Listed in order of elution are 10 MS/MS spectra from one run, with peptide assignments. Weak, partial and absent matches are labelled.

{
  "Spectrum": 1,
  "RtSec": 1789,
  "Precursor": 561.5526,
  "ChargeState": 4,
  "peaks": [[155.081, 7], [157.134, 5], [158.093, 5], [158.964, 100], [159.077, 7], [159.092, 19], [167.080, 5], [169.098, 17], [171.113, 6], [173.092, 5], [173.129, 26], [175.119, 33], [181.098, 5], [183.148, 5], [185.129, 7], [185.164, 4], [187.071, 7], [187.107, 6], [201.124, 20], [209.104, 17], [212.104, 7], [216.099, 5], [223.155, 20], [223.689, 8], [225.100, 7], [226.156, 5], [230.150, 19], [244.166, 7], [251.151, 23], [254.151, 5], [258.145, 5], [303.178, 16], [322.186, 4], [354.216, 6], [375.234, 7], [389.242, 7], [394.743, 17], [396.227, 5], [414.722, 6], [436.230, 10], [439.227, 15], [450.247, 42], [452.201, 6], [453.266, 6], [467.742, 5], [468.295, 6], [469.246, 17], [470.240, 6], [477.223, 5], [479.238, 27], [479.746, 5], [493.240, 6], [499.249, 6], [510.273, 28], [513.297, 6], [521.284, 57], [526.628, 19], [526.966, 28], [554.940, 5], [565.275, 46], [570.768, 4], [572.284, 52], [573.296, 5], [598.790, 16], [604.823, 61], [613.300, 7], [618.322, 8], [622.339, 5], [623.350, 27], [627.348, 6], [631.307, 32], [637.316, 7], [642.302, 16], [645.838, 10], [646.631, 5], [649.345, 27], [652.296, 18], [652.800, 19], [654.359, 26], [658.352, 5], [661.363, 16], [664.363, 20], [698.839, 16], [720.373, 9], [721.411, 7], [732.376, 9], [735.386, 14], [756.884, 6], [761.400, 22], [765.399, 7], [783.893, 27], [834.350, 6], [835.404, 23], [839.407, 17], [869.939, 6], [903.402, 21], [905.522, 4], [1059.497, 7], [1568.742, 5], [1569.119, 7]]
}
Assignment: KGRPAPAVQTSDVVDAQAFGAR via the M+2 peak
Assignment confidence: firm
Fragment matches: y1 (175.12), y3 (303.18), y4 (450.25), y5 (521.28), y6 (649.35), y7 (720.37), y8 (835.40), y9++ (467.74), b8++ (389.24), b9 (905.52), b9++ (453.27), b12++ (604.82), b13++ (654.36), b15++ (761.40), y1-NH3 (158.09), b2-NH3 (169.10), b13-NH3++ (645.84), int. PAVQ (396.23)

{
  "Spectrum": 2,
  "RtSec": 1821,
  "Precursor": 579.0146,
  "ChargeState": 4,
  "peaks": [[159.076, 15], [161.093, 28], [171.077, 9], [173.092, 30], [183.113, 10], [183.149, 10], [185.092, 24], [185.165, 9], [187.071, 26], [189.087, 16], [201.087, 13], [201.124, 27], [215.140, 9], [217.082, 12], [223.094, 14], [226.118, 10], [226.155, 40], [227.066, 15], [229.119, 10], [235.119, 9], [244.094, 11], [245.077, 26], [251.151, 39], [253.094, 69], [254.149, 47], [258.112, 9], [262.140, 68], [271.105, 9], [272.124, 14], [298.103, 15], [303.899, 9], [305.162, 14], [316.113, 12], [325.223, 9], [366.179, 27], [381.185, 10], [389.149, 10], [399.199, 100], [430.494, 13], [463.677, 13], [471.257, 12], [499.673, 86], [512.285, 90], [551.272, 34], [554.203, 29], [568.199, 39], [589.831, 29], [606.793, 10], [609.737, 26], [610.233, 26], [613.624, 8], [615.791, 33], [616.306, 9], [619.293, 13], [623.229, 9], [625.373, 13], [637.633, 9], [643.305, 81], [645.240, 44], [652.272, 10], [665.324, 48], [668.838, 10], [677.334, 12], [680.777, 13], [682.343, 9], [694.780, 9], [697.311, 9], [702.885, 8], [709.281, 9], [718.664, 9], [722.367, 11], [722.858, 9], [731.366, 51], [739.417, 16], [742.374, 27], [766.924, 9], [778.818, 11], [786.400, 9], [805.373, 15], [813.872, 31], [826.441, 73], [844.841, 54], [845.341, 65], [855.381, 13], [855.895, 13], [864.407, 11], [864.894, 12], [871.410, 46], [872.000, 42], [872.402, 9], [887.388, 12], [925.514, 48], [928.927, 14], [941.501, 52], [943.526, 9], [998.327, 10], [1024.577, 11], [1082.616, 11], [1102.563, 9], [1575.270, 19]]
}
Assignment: AAEDAGATSADHPGVVSNILHDK with a calcium ion in place of two protons (+37.947 Da); the site is not settled
Assignment confidence: good
Fragment matches: y2 (262.14), y3 (399.20), y4 (512.29), y5 (625.37), y6 (739.42), y7 (826.44), y8 (925.51), y9 (1024.58), y11++ (589.83), y15++ (813.87), y16++ (864.41), y18+++ (619.29), b3 (272.12), b11 (998.33), b12++ (568.20), b14++ (645.24), b15++ (694.78), b18++ (844.84), y3-H2O (381.19), y15-NH3++ (805.37), y16-NH3++ (855.90), b17-H2O++ (778.82), int. DAG (244.09), int. PGV (254.15), int. AED-H2O (298.10), int. AED (316.11), int. LHD (366.18), b18++ isotope (845.34)

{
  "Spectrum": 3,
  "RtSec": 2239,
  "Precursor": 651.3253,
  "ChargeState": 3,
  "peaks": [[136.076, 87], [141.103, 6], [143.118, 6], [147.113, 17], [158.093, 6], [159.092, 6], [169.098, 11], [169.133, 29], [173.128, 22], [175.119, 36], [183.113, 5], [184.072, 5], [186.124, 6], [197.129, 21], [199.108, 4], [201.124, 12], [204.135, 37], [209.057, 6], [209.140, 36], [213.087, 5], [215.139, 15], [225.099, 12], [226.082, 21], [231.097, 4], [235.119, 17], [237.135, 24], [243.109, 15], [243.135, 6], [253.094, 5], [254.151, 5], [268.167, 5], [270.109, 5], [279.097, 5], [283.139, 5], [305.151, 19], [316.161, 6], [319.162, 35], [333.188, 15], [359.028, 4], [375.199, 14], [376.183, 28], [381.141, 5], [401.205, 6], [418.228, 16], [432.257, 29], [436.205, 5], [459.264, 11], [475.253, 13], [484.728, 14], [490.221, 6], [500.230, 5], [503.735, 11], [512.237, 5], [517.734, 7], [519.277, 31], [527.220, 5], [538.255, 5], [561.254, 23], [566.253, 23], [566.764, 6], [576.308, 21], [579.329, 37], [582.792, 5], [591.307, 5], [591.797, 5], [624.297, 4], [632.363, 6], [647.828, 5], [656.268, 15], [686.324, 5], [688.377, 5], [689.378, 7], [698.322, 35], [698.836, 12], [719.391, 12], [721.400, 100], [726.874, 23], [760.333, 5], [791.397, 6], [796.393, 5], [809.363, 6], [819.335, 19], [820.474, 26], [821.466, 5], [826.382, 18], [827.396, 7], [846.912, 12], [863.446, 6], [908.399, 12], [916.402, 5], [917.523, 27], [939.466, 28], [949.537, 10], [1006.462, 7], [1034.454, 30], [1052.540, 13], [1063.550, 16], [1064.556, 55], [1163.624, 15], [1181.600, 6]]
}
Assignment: SKPHYEEYPVAAFVSAR via the M+1 peak
Assignment confidence: firm
Fragment matches: y1 (175.12), y3 (333.19), y4 (432.26), y5 (579.33), y7 (721.40), y8 (820.47), y9 (917.52), y9++ (459.26), b7++ (436.21), b8 (1034.45), b8++ (517.73), b9++ (566.25), y1-NH3 (158.09), y3-NH3 (316.16), y10-NH3 (1063.55), b2-NH3 (199.11), a8 (1006.46), int. PVA (268.17), int. PHYEE (656.27), int. PHYEEY (819.34), immonium Y (136.08), y10-NH3 isotope (1064.56)

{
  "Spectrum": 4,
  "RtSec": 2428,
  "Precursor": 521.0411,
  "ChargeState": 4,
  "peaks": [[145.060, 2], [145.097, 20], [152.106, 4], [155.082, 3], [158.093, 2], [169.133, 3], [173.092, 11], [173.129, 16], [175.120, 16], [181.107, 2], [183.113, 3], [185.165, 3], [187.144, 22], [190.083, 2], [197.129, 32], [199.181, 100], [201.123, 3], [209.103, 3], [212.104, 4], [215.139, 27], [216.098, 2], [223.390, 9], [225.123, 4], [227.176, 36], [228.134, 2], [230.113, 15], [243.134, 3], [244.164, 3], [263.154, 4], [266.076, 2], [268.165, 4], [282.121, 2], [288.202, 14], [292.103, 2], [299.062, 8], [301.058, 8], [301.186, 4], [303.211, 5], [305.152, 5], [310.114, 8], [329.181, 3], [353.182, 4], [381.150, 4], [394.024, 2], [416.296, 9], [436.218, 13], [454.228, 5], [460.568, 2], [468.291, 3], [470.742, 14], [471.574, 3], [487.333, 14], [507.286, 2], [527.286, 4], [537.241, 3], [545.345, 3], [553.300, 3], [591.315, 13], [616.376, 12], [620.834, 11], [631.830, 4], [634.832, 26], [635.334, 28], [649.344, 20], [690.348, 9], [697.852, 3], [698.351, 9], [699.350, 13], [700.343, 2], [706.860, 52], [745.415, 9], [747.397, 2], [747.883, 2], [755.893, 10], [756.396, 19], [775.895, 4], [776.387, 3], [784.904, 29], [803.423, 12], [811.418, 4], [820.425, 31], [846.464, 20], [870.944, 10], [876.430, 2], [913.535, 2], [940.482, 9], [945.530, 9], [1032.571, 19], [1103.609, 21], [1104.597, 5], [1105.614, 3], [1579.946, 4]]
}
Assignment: LILTAGVN[+0.9840]GHASVTEEALKR via the M+1 peak
Assignment confidence: good
Fragment matches: y1 (175.12), y2 (303.21), y3 (416.30), y4 (487.33), y5 (616.38), y6 (745.42), y7 (846.46), y8 (945.53), y9 (1032.57), y10 (1103.61), y11++ (620.83), y12++ (649.34), y13++ (706.86), y13+++ (471.57), y14++ (756.40), y15++ (784.90), y16++ (820.43), y17++ (870.94), b2 (227.18), y1-NH3 (158.09), y13-H2O++ (697.85), y13-NH3++ (698.35), y14-H2O++ (747.40), y14-NH3++ (747.88), y15-H2O++ (775.90), y15-NH3++ (776.39), y16-H2O++ (811.42), a2 (199.18), int. TA-CO (145.10), int. TA-H2O (155.08), int. TA (173.09), int. VT-CO (173.13), int. HA-CO (181.11), int. VT-H2O (183.11), int. LT-CO (187.14), int. LT-H2O (197.13), int. VT (201.12), int. HA (209.10), int. TAG-H2O (212.10), int. LT (215.14), int. AGV (228.13), int. TAG (230.11), int. N[+0.9840]GH (310.11), int. TAGV (329.18), int. N[+0.9840]GHA (381.15)

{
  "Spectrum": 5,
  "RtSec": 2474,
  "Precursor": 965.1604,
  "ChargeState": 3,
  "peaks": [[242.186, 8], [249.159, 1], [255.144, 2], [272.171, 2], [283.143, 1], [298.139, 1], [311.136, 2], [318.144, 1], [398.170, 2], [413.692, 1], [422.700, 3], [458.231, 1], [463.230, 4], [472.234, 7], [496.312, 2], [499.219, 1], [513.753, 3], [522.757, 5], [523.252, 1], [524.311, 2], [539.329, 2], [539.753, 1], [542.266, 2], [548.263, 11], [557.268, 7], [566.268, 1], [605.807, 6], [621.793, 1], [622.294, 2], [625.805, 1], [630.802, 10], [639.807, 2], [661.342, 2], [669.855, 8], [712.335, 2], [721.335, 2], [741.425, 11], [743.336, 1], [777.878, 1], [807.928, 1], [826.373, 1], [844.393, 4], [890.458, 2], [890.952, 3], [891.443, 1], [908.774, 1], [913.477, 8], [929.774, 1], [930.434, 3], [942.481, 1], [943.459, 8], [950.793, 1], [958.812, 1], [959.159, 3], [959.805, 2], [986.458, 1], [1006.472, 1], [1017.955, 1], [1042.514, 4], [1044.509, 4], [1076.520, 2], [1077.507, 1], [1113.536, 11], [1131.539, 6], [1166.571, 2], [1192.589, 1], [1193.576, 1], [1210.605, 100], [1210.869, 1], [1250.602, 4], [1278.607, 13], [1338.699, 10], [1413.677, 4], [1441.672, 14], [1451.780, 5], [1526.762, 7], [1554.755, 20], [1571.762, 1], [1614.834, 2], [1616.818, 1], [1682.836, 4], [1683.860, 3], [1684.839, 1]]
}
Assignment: RQQESNTVTSFYLKPAEGDTTGPLPR via the M+1 peak
Assignment confidence: firm
Fragment matches: y2 (272.17), y5 (539.33), y7 (741.43), y9 (913.48), y10 (1042.51), y12 (1210.61), y12++ (605.81), y13 (1338.70), y13++ (669.86), y14 (1451.78), y15 (1614.83), y15++ (807.93), b4 (542.27), b6 (743.34), b7 (844.39), b7++ (422.70), b8 (943.46), b8++ (472.23), b9 (1044.51), b9++ (522.76), b10 (1131.54), b10++ (566.27), b11 (1278.61), b11++ (639.81), b12 (1441.67), b12++ (721.34), b13 (1554.76), b13++ (777.88), b14 (1682.84), b15++ (890.46), b19++ (1076.52), y2-NH3 (255.14), y12-H2O (1192.59), y12-NH3 (1193.58), y13-NH3++ (661.34), b7-H2O (826.37), b7-H2O++ (413.69), b8-H2O++ (463.23), b9-H2O++ (513.75), b10-H2O++ (557.27), b11-H2O++ (630.80), b12-H2O++ (712.34), a12 (1413.68), a13 (1526.76), precursor-H2O+++ (958.81), int. LK (242.19), int. FY-CO (283.14), int. PAE (298.14), int. FY (311.14), int. SFY (398.17), int. TSFY (499.22), b15++ isotope (890.95)

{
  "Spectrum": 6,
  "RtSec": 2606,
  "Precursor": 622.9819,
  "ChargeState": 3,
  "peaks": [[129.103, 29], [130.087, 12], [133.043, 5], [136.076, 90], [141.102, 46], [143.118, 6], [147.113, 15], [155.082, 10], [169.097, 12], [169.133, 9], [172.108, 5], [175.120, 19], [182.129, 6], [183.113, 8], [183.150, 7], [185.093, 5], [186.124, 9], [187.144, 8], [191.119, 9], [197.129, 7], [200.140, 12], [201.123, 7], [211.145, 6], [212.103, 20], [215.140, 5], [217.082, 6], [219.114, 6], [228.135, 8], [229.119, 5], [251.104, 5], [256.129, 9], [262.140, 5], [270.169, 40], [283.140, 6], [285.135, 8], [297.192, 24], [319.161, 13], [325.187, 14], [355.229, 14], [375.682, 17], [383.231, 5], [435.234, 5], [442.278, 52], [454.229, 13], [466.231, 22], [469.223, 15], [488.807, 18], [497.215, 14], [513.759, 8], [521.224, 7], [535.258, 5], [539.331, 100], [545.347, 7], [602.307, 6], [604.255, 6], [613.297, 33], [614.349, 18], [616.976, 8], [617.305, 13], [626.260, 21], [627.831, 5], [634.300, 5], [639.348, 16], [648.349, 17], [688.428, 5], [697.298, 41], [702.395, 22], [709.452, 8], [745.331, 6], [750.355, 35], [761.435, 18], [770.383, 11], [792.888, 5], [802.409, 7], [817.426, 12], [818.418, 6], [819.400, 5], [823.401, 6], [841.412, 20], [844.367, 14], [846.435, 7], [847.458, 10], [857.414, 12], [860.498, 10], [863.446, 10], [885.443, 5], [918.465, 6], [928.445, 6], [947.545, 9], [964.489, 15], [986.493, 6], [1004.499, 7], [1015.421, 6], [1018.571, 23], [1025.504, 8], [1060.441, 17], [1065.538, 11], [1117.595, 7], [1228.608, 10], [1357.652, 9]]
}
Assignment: [+57.0215]-KPGGIEYTTIHFFGDK
Assignment confidence: tentative
Other candidates: K[+57.0215]PGGIEYTTIHFFGDK (speculative)
Fragment matches (best match): y1 (147.11), y2 (262.14), y3 (319.16), y4 (466.23), y5 (613.30), y6 (750.36), y6++ (375.68), y7 (863.45), y8 (964.49), y9 (1065.54), y10 (1228.61), y11 (1357.65), y14++ (792.89), y15++ (841.41), b1 (186.12), b6 (639.35), b7 (802.41), b9 (1004.50), b10 (1117.60), b11++ (627.83), y1-H2O (129.10), y1-NH3 (130.09), b8-H2O (885.44), b9-H2O (986.49), precursor-H2O+++ (616.98), precursor-NH3+++ (617.31), int. PGG (212.10), int. GGI (228.14), int. PGGI (325.19), int. PGGIE (454.23), immonium Y (136.08)

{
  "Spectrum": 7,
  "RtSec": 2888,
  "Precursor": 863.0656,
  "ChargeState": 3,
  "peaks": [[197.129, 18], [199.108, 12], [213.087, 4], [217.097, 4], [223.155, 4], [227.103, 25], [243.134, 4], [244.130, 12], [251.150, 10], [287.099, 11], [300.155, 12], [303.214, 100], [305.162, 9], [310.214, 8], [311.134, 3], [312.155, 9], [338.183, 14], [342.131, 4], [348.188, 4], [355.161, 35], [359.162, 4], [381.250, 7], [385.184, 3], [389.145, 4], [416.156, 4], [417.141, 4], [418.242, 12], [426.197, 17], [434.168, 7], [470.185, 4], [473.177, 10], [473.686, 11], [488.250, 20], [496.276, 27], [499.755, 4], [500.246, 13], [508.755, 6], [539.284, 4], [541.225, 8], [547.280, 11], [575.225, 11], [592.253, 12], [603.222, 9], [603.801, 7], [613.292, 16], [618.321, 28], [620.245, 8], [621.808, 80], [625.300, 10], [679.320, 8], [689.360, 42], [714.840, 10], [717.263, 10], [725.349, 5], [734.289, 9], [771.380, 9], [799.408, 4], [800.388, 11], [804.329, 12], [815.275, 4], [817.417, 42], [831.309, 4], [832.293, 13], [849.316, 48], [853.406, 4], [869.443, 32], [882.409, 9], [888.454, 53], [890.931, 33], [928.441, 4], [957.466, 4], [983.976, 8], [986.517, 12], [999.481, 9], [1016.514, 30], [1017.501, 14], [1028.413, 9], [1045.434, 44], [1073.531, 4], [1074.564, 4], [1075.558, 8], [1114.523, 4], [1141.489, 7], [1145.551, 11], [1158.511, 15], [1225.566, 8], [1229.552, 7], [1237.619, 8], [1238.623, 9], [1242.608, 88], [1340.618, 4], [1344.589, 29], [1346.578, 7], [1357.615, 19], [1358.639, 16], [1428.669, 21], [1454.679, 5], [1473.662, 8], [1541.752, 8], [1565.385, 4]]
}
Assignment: FN[+0.9840]GNWNDPVIADPEQAQAAEDKR via the M+1 peak
Assignment confidence: good
Fragment matches: y2 (303.21), y3 (418.24), y4 (547.28), y5 (618.32), y6 (689.36), y7 (817.42), y8 (888.45), y9 (1016.51), y9++ (508.76), y10 (1145.55), y11 (1242.61), y11++ (621.81), y12++ (679.32), y13 (1428.67), y13++ (714.84), y14 (1541.75), y14++ (771.38), y16++ (869.44), y18++ (983.98), b4 (434.17), b5 (620.25), b6 (734.29), b7 (849.32), b9 (1045.43), b10 (1158.51), b11 (1229.55), b12 (1344.59), y7-H2O (799.41), y7-NH3 (800.39), y9-NH3 (999.48), y9-H2O++ (499.76), y9-NH3++ (500.25), y11-NH3 (1225.57), y11-NH3++ (613.29), y12-NH3 (1340.62), b4-H2O (416.16), b4-NH3 (417.14), b5-NH3 (603.22), b6-NH3 (717.26), b7-H2O (831.31), b7-NH3 (832.29), b9-NH3 (1028.41), b10-NH3 (1141.49), a5 (592.25), int. PV (197.13), int. PE-CO (199.11), int. DP (213.09), int. PE (227.10), int. DK (244.13), int. N[+0.9840]GN (287.10), int. IAD (300.16), int. PVI (310.21), int. DPV (312.16), int. DPE (342.13), int. PEQ (355.16), int. PVIA (381.25), int. NDPV (426.20), int. DPEQ (470.19), int. N[+0.9840]GNW (473.18), int. PVIAD (496.28)

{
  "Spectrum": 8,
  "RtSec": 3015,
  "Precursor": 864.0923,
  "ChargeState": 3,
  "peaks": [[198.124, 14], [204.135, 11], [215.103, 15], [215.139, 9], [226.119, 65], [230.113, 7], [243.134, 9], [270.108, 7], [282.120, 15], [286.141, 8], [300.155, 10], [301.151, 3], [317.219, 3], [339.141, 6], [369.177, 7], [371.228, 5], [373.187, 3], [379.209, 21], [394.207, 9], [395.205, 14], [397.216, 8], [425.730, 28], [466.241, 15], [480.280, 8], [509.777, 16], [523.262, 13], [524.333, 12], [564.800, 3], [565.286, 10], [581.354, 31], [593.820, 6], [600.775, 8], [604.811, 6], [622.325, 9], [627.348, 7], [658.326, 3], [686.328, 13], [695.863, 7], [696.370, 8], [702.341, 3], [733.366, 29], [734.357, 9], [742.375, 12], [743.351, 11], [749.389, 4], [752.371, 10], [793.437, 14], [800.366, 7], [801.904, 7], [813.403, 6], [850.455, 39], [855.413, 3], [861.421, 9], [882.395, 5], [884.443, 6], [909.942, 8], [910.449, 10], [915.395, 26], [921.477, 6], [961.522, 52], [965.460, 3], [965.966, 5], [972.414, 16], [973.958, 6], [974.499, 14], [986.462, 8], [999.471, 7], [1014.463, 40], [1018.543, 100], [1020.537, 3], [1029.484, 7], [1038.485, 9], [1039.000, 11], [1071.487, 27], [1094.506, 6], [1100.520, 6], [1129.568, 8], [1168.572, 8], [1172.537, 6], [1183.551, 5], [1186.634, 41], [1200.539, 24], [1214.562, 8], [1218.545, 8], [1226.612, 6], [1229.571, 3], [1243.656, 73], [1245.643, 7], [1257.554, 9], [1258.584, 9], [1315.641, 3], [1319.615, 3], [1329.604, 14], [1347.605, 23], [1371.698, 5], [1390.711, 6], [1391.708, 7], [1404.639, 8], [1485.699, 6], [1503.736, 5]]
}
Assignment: SGHLAGYGGDVWFPQPAPGDH[+57.0215]VLR
Assignment confidence: tentative
Other candidates: SGHLAGYGGDVWFPQPAPGD[+57.0215]HVLR (speculative)
Fragment matches (best match): y4 (581.35), y5 (696.37), y7 (850.46), y7++ (425.73), y8 (921.48), y9 (1018.54), y9++ (509.78), y11 (1243.66), y11++ (622.33), y12 (1390.71), y12++ (695.86), b3 (282.12), b4 (395.21), b5 (466.24), b6 (523.26), b7 (686.33), b8 (743.35), b9 (800.37), b10 (915.40), b11 (1014.46), b12 (1200.54), b12++ (600.78), b13 (1347.61), y10-NH3 (1129.57), y10-H2O++ (564.80), y10-NH3++ (565.29), y11-NH3 (1226.61), b13-H2O (1329.60), a7 (658.33), a11 (986.46), a13 (1319.62), int. PQ-CO (198.12), int. DV (215.10), int. PQ (226.12), int. PGD (270.11), int. FPQ (373.19), int. GHLA (379.21), int. PQPA (394.21), y12 isotope (1391.71)

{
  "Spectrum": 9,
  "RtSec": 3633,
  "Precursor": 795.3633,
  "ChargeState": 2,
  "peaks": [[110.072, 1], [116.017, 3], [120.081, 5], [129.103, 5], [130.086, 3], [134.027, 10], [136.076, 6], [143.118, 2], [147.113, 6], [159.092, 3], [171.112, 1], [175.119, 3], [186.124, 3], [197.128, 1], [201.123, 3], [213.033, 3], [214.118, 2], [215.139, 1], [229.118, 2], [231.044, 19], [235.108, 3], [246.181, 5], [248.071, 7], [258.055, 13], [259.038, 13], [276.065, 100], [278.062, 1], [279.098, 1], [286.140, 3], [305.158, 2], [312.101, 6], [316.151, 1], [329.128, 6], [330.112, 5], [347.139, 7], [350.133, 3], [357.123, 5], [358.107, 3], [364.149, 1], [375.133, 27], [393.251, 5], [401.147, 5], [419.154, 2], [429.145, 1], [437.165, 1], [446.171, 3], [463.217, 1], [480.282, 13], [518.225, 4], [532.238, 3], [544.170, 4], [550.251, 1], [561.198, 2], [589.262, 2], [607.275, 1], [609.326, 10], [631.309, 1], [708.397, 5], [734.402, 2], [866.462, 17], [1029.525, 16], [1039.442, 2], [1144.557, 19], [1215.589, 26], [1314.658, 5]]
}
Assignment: C[+57.0215]N[+0.9840]VADYASVESFVK
Assignment confidence: firm
Fragment matches: y1 (147.11), y2 (246.18), y3 (393.25), y4 (480.28), y5 (609.33), y6 (708.40), y8 (866.46), y9 (1029.53), y10 (1144.56), y11 (1215.59), y12 (1314.66), b2 (276.07), b3 (375.13), b4 (446.17), b5 (561.20), y1-H2O (129.10), y1-NH3 (130.09), b2-H2O (258.06), b2-NH3 (259.04), b3-H2O (357.12), b3-NH3 (358.11), b4-NH3 (429.15), b5-NH3 (544.17), a2 (248.07), a3 (347.14), int. VA-CO (143.12), int. VA (171.11), int. VE-CO (201.12), int. VE (229.12), int. YA (235.11), int. DY (279.10), int. N[+0.9840]VA (286.14), int. SVE (316.15), int. ADY (350.13), int. ESF (364.15), int. DYAS (437.17), int. VESF (463.22), immonium F (120.08), immonium Y (136.08)

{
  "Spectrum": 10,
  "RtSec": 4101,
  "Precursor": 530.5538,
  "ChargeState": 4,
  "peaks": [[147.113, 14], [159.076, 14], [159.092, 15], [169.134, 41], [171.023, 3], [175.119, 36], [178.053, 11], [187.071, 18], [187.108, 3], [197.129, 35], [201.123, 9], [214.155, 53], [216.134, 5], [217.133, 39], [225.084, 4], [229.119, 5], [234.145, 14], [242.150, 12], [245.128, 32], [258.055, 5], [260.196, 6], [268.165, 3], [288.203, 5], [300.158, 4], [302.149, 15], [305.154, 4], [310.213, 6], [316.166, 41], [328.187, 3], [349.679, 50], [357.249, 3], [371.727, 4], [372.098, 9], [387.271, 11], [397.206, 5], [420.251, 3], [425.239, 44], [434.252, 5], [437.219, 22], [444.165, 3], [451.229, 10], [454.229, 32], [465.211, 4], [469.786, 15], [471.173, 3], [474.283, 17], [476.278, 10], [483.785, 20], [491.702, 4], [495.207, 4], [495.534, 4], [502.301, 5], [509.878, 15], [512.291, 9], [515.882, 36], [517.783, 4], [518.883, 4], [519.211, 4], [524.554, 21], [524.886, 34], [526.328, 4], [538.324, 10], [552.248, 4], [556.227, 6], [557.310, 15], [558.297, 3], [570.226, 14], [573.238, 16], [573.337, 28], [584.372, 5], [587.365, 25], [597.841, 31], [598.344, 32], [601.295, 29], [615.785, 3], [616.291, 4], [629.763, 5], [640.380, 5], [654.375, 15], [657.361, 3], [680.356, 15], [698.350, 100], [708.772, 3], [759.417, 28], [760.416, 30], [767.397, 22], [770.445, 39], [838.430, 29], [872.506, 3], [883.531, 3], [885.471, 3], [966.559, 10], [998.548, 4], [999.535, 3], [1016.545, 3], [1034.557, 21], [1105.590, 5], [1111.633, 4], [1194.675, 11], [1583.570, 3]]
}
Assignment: GEKKDVIPVIDLLPFGYSK via the M+1 peak
Assignment confidence: firm
Fragment matches: y1 (147.11), y2 (234.15), y3 (397.21), y4 (454.23), y5 (601.30), y6 (698.35), y6++ (349.68), b2 (187.07), b6 (657.36), b7 (770.45), b8++ (434.25), b9 (966.56), b9++ (483.79), b11 (1194.68), b11++ (597.84), b12++ (654.38), b13+++ (474.28), y2-H2O (216.13), b8-H2O++ (425.24), a2 (159.08), int. PFG (302.15), int. VIP (310.21), int. DVI (328.19), int. PFGY (465.21), int. PVIDL (538.32), int. PFGYS (552.25), b11++ isotope (598.34)

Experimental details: The sample comes from Verticillium dahliae JR2. Sample details: strain: JR2; material: mycelium; medium: simulated xylem medium (liquid); time: 2 days. Digestion protease: trypsin. Spectra were recorded on Q Exactive HF using HCD fragmentation.